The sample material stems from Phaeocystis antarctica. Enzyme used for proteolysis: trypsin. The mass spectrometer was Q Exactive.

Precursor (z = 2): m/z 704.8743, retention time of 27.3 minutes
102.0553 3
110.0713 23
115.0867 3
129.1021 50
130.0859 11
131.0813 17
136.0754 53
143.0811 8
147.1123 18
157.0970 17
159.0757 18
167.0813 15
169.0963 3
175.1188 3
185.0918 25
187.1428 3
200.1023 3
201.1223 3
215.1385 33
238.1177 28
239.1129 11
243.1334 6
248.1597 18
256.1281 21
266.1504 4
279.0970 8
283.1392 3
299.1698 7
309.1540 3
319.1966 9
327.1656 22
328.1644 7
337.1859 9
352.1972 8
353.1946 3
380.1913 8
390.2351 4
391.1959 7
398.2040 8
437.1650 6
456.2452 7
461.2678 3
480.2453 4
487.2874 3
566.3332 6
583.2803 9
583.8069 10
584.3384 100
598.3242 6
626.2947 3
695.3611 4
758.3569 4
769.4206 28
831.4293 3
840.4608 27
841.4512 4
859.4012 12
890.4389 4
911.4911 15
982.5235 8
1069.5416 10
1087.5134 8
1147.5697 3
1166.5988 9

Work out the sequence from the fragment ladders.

The precursor sits at m/z 704.8743 with charge 2+, so the neutral mass is 1407.734 Da.

y series, C-terminal residue first, counted from water plus a proton (19.018):
y1 147.1123: +128.0945 = K
y2 248.1597: +101.0474 = T
y3 319.1966: +71.0369 = A
y4 390.2351: +71.0385 = A
y5 487.2874: +97.0523 = P
y6 584.3384: +97.0510 = P
y8 769.4206: +185.0822 = a gap (could be A + N, or G + Q, in either order)
y9 840.4608: +71.0402 = A
y10 911.4911: +71.0303 = A
y11 982.5235: +71.0324 = A
y13 1166.5988: +184.0753 = a gap (could be P + S, in either order)
From the end of the y ladder to the whole peptide (MH+): 242.14 = a gap (could be E + L/I, or K + N, in either order)

These steps get as far as [242.14][184.0753]AAA[185.0822]PPAATK, leaving the gaps open.

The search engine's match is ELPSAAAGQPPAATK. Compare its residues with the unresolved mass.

The gap of 242.14 is EL, calculated 242.127.
The gap of 184.0753 is PS, calculated 184.085.
The gap of 185.0822 is GQ, calculated 185.080.
The peptide's calculated mass is 1407.736 Da.

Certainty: secure, 99%
Peak labels:
mz,ion
102.0553,a1
115.0867,internal AA-28
129.1021,y1-18
130.0859,y1-17
131.0813,internal SA-28
143.0811,internal AA
147.1123,y1
157.0970,internal PS-28
159.0757,internal SA
167.0813,internal PS-18
169.0963,internal PA
185.0918,internal PS
200.1023,internal AAG
215.1385,a2
238.1177,internal PSA-18
243.1334,b2
248.1597,y2
256.1281,internal PSA
266.1504,internal PPA
283.1392,internal GQP
319.1966,y3
327.1656,internal PSAA
337.1859,internal PPAA
380.1913,internal GQPP
390.2351,y4
398.2040,internal PSAAA
456.2452,y10^2+
480.2453,b5-18
487.2874,y5
566.3332,y6-18
583.8069,y13^2+
584.3384,y6
695.3611,y7-17
769.4206,y8
840.4608,y9
911.4911,y10
982.5235,y11
1166.5988,y13